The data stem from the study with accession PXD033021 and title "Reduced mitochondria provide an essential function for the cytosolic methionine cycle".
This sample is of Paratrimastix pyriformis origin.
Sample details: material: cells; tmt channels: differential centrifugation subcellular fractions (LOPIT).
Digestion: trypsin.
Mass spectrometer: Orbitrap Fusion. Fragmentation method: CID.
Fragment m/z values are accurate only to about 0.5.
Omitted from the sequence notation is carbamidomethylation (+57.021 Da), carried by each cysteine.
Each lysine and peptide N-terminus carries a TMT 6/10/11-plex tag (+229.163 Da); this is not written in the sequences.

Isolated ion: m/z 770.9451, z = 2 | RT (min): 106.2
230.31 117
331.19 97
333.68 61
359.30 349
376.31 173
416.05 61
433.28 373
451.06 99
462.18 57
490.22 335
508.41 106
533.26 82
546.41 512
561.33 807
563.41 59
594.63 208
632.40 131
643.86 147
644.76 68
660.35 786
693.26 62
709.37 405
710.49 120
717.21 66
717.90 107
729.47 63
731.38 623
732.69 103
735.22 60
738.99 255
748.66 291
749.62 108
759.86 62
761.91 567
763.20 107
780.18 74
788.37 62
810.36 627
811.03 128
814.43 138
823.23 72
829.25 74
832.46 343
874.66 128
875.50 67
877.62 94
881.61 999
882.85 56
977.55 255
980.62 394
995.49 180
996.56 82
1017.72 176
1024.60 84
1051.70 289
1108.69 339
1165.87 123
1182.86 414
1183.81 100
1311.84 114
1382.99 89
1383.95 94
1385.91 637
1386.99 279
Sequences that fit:
#1 EMAVATYLGK (prob. 99%)
Calculated monoisotopic mass: 1539.8736 Da
Mass error: +1.3 ppm
Intensity explained: 68%
Source protein: T-complex protein 1 subunit gamma (PAPYR_254, A0ABQ8UV95)
Taxon: Paratrimastix pyriformis
Observed mass: 1539.876 Da
Termini: one end was not made by the enzyme
Order taken from the database: none
Annotated peaks: a(1) = 331.19, b(1) = 359.30, y(1) = 376.31, y(2) = 433.28, a(2) = 462.18, b(2) = 490.22, a(3) = 533.26, y(3) = 546.41, b(3) = 561.33, a(4) = 632.40, b(4) = 660.35, y(4) = 709.37, y(4) isotope = 710.49, b(5) = 731.38, prec-H2O++ = 761.91, y(5) = 810.36, b(6)-H2O = 814.43, b(6) = 832.46, y(6) = 881.61, b(7)-H2O = 977.55, y(7) = 980.62, b(7) = 995.49, b(7) isotope = 996.56, y(8) = 1051.70, b(8) = 1108.69, y(9) = 1182.86, y(9) isotope = 1183.81